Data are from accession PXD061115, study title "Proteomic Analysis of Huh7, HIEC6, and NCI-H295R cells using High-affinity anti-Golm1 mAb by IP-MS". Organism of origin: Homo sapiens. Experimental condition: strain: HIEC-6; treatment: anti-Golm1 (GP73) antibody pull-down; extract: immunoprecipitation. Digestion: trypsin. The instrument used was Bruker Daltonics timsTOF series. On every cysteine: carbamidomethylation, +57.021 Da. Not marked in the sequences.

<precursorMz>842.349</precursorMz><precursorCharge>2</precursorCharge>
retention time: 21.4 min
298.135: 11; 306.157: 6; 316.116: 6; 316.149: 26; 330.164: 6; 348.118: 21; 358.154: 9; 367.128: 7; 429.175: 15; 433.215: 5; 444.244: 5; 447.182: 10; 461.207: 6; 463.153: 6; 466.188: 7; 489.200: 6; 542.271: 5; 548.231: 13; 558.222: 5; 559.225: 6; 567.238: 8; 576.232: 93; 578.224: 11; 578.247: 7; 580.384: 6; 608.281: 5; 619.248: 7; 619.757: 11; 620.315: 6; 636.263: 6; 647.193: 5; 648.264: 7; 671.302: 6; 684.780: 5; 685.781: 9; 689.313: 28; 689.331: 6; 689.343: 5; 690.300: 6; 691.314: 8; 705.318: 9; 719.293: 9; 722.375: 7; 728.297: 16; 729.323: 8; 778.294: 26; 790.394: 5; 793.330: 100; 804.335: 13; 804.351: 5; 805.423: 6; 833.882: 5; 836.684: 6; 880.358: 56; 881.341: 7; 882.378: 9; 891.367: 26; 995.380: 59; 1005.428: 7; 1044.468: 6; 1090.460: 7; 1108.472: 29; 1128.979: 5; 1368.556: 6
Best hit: DISMEIDSPENM[Oxidation]MR (likely); alternatively DISMEIDSPENMM[Oxidation]R (long shot)
These differ only in where the modification sits.
Protein: Coiled-coil domain-containing protein 6 (CCDC6, Q16204)
Assignments (first sequence):
298.135 b3-H2O
306.157 y2
316.149 b3
348.118 int SME
429.175 b4-H2O
447.182 b4
461.207 int ISME
489.200 y8-H2O++
558.222 b5-H2O
567.238 y4
576.232 b5
671.302 b6-H2O
684.780 y11++
689.313 b6
719.293 y12-H2O++
728.297 y12++
793.330 y6
804.351 b7
880.358 y7
891.367 b8
995.380 y8
1044.468 y9-CH4SO
1090.460 y9-H2O
1108.472 y9
1368.556 y11